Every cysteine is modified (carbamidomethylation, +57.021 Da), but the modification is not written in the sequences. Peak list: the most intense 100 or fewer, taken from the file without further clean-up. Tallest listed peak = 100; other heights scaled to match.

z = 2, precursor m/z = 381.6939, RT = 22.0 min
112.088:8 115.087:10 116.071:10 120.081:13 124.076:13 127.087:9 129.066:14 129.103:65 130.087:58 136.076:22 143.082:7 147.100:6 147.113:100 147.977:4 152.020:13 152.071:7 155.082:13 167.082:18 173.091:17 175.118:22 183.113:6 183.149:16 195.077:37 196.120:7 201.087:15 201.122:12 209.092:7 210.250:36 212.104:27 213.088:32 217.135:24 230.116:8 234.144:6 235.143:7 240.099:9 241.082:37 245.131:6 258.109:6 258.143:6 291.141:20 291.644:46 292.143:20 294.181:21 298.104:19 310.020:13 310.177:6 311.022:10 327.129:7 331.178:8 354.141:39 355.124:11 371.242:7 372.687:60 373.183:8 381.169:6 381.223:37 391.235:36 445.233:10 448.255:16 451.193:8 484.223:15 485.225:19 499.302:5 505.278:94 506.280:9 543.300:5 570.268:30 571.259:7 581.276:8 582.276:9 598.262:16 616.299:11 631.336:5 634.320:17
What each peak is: 147.11 y1 | 505.28 y5 | 129.10 y1-H2O | 372.69 p-H2O²⁺ | 130.09 y1-NH3 | 354.14 b4-H2O | 241.08 b2-NH3 | 391.24 y3 | 212.10 internal-GGP | 217.14 internal-PF-CO | 294.18 y2 | 298.10 b3-NH3 | 634.32 y6 | 448.26 y4 | 598.26 b6-H2O | 120.08 imm. F | 155.08 internal-GP | 355.12 b4-NH3 | 506.28 y5 M+1 | 127.09 internal-GP-CO | 240.10 b2-H2O | 230.12 a2 | 373.18 p-NH3²⁺ | 451.19 b5-H2O | 245.13 internal-PF | 258.11 b2
Suggested sequence: QEGGPFK
Certainty: confident
Mods: none; Molecular formula: C34H51N9O11; Calculated monoisotopic mass: 761.3708 Da; Error: +3.2 ppm; Backbone bonds with an ion: 6 of 6; Organism: Homo sapiens; Measured neutral mass: 761.373 Da; Order not shown by the fragments: none

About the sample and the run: The sample originates from Homo sapiens. The digesting enzyme was trypsin. The peptide ions were fragmented by HCD; the mass spectrometer was LTQ Orbitrap.